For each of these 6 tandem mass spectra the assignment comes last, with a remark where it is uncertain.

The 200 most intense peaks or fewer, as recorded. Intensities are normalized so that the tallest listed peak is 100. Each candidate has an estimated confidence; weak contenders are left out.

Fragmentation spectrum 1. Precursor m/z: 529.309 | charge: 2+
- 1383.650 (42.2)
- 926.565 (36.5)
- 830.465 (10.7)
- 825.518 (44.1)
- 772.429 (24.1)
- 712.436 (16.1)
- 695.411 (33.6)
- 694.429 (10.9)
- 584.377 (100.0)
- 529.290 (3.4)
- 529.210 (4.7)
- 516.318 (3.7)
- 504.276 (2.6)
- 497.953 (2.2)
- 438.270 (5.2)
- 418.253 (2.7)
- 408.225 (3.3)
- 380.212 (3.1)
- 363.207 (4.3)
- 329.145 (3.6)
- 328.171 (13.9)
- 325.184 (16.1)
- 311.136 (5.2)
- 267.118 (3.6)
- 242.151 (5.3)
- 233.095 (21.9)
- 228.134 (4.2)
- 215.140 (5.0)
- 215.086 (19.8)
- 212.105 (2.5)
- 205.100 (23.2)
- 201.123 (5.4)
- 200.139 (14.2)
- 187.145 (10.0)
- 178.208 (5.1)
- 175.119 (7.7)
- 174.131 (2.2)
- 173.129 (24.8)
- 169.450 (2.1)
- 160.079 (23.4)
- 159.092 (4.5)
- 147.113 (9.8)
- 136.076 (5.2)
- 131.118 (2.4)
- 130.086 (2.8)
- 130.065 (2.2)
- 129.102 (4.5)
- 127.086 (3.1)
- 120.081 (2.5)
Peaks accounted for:
147.113 → y1
584.377 → y5
712.436 → y6
825.518 → y7
926.565 → y8
233.095 → b2
129.102 → y1-H2O
130.086 → y1-NH3
695.411 → y6-NH3
215.086 → b2-H2O
328.171 → b3-H2O
205.100 → a2
187.145 → internal TI-CO
200.139 → internal NL-CO
212.105 → internal PN
215.140 → internal TI
228.134 → internal NL
242.151 → internal IQ
325.184 → internal PNL
438.270 → internal PNLL
Potential peptides:
1) MTIQPNLLK, 0.95
Explained intensity: 64% | Measured neutral mass: 1056.603 Da

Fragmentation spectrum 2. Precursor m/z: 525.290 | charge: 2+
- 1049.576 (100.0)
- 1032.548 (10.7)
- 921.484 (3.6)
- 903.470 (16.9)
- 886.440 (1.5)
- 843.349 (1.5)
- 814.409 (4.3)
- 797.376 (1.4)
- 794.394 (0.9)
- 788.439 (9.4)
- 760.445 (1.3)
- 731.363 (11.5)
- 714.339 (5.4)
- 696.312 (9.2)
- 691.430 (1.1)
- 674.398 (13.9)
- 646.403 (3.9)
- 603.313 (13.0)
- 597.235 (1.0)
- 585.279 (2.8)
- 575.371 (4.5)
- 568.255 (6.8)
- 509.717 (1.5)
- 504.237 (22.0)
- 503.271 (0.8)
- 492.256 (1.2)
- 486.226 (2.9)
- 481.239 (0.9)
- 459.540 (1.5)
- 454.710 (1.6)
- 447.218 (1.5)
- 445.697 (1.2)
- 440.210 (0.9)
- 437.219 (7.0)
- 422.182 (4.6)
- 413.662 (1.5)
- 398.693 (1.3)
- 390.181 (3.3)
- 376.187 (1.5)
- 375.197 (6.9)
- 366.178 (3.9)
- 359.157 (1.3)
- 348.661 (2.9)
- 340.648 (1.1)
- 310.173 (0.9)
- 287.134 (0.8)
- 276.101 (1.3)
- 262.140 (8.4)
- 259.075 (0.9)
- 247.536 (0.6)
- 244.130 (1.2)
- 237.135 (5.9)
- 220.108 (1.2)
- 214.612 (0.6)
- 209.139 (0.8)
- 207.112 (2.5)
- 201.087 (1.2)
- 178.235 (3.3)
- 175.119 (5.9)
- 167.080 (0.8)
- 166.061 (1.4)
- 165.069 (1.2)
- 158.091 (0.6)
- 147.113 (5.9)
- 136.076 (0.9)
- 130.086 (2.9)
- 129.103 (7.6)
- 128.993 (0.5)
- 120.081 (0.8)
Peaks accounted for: no assignments
Potential peptides: unidentified
Measured neutral mass: 1048.565 Da

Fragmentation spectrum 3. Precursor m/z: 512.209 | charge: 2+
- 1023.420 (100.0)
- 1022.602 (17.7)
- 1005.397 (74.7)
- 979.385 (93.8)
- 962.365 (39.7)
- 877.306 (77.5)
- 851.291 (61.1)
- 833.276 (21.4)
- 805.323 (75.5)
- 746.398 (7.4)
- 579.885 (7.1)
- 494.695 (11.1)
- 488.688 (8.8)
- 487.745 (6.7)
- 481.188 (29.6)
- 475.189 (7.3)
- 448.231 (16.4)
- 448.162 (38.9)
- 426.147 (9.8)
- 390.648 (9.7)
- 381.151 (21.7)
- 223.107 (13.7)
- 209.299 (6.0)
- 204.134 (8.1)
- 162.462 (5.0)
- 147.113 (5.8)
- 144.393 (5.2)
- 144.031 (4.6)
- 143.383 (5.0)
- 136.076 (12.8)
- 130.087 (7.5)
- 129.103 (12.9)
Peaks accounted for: no assignments
Potential peptides: unidentified
Measured neutral mass: 1022.403 Da

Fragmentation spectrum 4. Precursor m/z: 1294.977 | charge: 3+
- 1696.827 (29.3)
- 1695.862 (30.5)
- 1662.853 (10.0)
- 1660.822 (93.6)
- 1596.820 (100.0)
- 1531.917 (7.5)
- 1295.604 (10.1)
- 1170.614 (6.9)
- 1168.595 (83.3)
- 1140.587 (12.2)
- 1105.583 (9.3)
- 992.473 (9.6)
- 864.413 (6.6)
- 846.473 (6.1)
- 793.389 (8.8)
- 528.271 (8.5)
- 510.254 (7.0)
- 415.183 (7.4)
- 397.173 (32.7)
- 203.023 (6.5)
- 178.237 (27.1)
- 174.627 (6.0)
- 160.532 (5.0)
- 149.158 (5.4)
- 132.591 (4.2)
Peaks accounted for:
793.389 → y6
864.413 → y7
992.473 → y8
1105.583 → y9
1660.822 → y14
1168.595 → b10
1695.862 → b15
1596.820 → y14-CH4SO
1140.587 → a10
415.183 → internal PTES
528.271 → internal PTESL
Potential peptides:
1) EEELVRDSPLPTESLPTESIPEDTLLQAETIQM(+15.99)R, 0.60
2) anything else, 0.40
Measured neutral mass: 3881.909 Da

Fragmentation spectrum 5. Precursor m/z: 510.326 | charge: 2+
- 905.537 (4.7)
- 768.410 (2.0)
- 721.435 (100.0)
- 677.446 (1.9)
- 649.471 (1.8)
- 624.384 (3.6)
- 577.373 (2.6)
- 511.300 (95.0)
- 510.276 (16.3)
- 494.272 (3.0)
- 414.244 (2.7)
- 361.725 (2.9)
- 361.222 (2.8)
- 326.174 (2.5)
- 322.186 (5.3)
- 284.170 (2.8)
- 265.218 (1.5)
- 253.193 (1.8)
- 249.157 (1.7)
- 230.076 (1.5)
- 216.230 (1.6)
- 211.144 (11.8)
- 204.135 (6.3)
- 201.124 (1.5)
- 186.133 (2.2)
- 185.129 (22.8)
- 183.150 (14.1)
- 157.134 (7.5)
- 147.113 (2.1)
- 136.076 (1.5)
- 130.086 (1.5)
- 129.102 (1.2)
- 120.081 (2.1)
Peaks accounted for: no assignments
Potential peptides: no peptide assigned
Measured neutral mass: 1018.637 Da

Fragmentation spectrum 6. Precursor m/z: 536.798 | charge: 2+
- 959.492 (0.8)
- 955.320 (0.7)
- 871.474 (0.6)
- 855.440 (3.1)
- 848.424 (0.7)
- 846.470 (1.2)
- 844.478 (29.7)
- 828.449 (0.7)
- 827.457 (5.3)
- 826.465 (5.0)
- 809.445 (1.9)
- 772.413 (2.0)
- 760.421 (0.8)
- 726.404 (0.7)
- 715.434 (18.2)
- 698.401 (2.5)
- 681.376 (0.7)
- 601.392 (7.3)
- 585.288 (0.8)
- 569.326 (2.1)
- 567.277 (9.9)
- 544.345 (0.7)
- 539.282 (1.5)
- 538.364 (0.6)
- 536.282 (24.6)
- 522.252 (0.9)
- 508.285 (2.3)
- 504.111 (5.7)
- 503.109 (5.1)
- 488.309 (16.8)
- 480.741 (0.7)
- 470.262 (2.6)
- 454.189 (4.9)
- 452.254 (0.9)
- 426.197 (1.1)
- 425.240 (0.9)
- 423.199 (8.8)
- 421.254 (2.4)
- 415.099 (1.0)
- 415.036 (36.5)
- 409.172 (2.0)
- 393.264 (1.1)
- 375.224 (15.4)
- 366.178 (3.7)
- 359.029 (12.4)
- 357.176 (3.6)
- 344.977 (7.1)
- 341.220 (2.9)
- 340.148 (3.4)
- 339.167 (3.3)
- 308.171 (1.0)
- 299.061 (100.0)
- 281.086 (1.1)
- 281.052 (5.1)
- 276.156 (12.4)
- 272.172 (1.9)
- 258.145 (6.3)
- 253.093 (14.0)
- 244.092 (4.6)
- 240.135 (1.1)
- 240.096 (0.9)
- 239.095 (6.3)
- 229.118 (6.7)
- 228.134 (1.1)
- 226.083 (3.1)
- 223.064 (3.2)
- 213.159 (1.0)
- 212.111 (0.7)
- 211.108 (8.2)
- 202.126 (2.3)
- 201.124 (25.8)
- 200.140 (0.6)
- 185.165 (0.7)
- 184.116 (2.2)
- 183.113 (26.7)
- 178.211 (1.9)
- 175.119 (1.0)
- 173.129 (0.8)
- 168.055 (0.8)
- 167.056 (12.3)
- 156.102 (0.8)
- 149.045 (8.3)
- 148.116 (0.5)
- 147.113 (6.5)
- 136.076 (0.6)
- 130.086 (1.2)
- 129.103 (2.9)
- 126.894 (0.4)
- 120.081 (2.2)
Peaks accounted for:
147.113 → y1
276.156 → y2
375.224 → y3
488.309 → y4
601.392 → y5
715.434 → y6
844.478 → y7
229.118 → b2
585.288 → b5
129.103 → y1-H2O
130.086 → y1-NH3
258.145 → y2-H2O
826.465 → y7-H2O
827.457 → y7-NH3
211.108 → b2-H2O
340.148 → b3-H2O
454.189 → b4-H2O
567.277 → b5-H2O
201.124 → a2
339.167 → internal ENL-H2O
341.220 → internal NLL
357.176 → internal ENL
470.262 → internal ENLL
148.116 → y1 M+1
202.126 → a2 M+1
212.111 → b2-H2O M+1
Potential peptides:
1) EVENLLVEK, 0.99
Explained intensity: 37% | Organism: Trichoplusia ni | Measured neutral mass: 1071.581 Da

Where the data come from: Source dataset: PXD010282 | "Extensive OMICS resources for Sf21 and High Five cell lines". Organisms in this study: Spodoptera frugiperda and Trichoplusia ni. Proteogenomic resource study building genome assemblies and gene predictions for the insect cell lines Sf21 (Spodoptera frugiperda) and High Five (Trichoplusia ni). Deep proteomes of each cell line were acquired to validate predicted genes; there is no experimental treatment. Cleaved with trypsin. The software merged each recognised isotope cluster into one peak at charge 1.